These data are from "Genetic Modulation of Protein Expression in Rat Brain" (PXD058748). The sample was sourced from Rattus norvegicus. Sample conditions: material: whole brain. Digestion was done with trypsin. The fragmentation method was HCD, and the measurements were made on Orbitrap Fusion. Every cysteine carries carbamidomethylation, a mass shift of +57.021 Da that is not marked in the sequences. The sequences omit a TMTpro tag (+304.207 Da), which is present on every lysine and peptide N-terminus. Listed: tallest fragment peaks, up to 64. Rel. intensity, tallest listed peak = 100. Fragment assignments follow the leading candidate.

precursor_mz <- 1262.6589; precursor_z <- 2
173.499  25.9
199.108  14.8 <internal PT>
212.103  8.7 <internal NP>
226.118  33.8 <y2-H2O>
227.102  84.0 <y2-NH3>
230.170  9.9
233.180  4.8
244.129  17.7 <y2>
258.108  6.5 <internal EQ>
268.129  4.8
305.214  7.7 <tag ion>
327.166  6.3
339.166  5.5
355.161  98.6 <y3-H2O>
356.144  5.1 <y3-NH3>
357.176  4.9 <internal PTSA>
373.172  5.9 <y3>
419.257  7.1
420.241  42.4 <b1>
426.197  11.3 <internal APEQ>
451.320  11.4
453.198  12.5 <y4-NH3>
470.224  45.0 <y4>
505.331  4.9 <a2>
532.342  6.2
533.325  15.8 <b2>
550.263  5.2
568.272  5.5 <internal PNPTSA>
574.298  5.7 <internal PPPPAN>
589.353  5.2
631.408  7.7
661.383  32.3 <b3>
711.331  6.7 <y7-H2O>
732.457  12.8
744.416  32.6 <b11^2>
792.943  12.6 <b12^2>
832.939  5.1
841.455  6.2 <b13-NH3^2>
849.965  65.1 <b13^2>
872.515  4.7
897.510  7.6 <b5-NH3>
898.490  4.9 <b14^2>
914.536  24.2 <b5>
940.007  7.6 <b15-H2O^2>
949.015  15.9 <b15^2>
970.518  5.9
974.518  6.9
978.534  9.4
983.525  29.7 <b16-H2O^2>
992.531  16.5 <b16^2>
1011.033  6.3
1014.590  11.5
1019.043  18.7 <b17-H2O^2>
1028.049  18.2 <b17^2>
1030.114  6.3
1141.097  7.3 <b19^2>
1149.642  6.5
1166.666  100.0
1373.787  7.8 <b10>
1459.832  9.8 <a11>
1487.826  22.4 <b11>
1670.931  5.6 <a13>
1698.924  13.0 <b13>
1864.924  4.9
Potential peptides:
1. DIQPRPPPPANPNPTSAPEQP | 99%
Mods: only the fixed ones; Formula: C105[13C]7H175N29[15N]2O35; Error: -0.4 ppm; Intensity explained: 74%; Bond coverage: 14 of 20